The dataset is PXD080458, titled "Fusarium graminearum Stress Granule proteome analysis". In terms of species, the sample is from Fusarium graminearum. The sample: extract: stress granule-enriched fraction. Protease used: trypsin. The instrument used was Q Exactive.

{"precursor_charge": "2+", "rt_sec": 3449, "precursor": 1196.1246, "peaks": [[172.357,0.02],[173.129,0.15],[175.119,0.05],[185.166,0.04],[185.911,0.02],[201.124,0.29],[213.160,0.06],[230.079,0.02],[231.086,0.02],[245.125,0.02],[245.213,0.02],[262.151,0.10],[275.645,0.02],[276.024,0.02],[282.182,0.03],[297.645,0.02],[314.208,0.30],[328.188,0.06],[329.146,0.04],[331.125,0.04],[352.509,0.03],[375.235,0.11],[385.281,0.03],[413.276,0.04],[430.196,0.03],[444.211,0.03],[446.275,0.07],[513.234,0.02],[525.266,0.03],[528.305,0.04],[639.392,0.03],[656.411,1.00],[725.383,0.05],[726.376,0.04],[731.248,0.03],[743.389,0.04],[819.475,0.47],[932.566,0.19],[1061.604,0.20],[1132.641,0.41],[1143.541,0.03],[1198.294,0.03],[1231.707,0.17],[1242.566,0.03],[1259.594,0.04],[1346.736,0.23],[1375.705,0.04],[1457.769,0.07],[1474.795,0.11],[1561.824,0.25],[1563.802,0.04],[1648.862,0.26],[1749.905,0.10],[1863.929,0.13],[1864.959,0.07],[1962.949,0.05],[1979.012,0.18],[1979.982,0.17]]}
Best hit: TVLVDNTSSQDVAELYPLALSR
Estimated probability: 0.99
Molecular formula: C104H171N27O37
Calculated monoisotopic mass: 2390.2329 Da
Intensity explained: 82%
Bonds covered: 19 of 21
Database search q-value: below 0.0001
Taxon: Gibberella zeae
Labelled peaks:
175.119 → y1
262.151 → y2
375.235 → y3
446.275 → y4
656.411 → y6
819.475 → y7
932.566 → y8
1061.604 → y9
1132.641 → y10
1231.707 → y11
1346.736 → y12
1474.795 → y13
1561.824 → y14
1648.862 → y15
1749.905 → y16
201.124 → b2
314.208 → b3
413.276 → b4
528.305 → b5
743.389 → b7
245.125 → y2-17
1457.769 → y13-17
725.383 → b7-18
726.376 → b7-17
173.129 → a2
385.281 → a4
185.166 → internal VL-28
213.160 → internal VL
230.079 → internal DN
282.182 → internal PLA
328.188 → internal LVD
329.146 → internal VDN
331.125 → internal DNT
430.196 → internal VDNT